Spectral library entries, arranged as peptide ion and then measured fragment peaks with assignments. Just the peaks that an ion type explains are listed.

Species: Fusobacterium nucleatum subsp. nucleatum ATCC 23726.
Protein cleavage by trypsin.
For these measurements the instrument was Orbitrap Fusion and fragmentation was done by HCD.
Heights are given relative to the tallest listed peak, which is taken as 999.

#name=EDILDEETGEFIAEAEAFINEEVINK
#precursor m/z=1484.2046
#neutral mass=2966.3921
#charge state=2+
n;MZ;intensity;label
1;187.071;150;GE internal
2;199.181;147;IL-CO internal
3;201.087;183;AE internal
4;201.123;225;DI-CO internal
5;217.082;133;a2
6;227.066;181;b2-H2O
7;227.176;167;IL internal
8;228.135;141;IN internal
9;229.119;312;DI internal
10;244.093;269;NE internal
11;244.129;138;y2-NH3
12;245.077;895;b2
13;259.093;231;EE internal
14;261.156;797;y2
15;272.124;162;AEA internal
16;330.167;174;a3
17;340.150;249;b3-H2O
18;342.203;315;DIL internal
19;356.110;162;DEE-H2O internal
20;358.161;999;b3
21;373.136;321;NEE internal
22;374.120;343;DEE internal
23;374.240;552;y3
24;453.236;276;b4-H2O
25;471.246;154;b4
26;472.205;523;NEEV internal
27;473.309;400;y4
28;475.169;211;DEET internal
29;487.205;303;LDEE internal
30;568.263;327;b5-H2O
31;586.276;208;b5
32;602.352;304;y5
33;697.308;127;b6-H2O
34;715.321;183;b6
35;731.394;287;y6
36;828.413;222;y7-NH3
37;845.438;637;y7
38;958.522;392;y8
39;1105.588;332;y9
40;1131.470;153;b10
41;1176.624;255;y10
42;1278.539;122;b11
43;1305.674;129;y11
44;1376.706;190;y12
45;1576.782;263;y14
Certainty: firm

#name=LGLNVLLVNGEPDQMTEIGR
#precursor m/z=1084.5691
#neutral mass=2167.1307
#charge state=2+
n;MZ;intensity;label
1;175.119;181;y1
2;185.165;135;VL-CO internal
3;213.087;180;PD internal
4;213.160;195;VL internal
5;214.119;184;NV internal
6;227.176;197;LL internal
7;228.134;213;LN internal
8;232.141;152;y2
9;243.134;148;EI internal
10;284.197;161;b3
11;285.156;295;GLN internal
12;327.203;273;LNV internal
13;345.225;211;y3
14;384.225;382;GLNV internal
15;398.240;168;b4
16;469.314;245;a5
17;480.283;373;b5-NH3
18;497.309;435;b5
19;593.368;203;b6-NH3
20;610.394;248;b6
21;817.392;152;y7-NH3
22;834.415;615;y7
23;1046.495;999;y9
24;1232.560;571;y11
25;1329.579;202;y12-NH3
26;1346.604;934;y12
27;1445.672;687;y13
28;1558.756;452;y14
29;1671.839;314;y15
Certainty: firm

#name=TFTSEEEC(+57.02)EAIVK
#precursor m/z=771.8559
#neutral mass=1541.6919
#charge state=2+
n;MZ;intensity;label
1;130.086;61;y1-NH3
2;147.113;129;y1
3;161.092;33;TS-CO internal
4;171.077;55;TS-H2O internal
5;185.129;22;AI internal
6;189.087;50;TS internal
7;199.072;34;SE-H2O internal
8;217.082;36;SE internal
9;221.129;999;a2
10;231.113;20;b2-H2O
11;241.082;25;EE-H2O internal
12;246.182;132;y2
13;249.124;287;b2
14;259.093;33;EE internal
15;272.071;27;EC(+57.02)-H2O internal
16;290.081;59;EC(+57.02) internal
17;332.161;32;b3-H2O
18;346.125;27;SEE internal
19;350.172;46;b3
20;359.266;60;y3
21;361.118;125;C(+57.02)EA internal
22;401.113;60;EEC(+57.02)-H2O internal
23;419.124;40;EEC(+57.02) internal
24;419.193;21;b4-H2O
25;430.303;112;y4
26;474.202;26;C(+57.02)EAI internal
27;490.161;43;EC(+57.02)EA internal
28;548.167;21;EEEC(+57.02) internal
29;559.346;44;y5
30;719.377;81;y6
31;848.420;84;y7
32;977.461;93;y8
33;1106.505;61;y9
34;1193.537;77;y10
35;1294.584;85;y11
Certainty: firm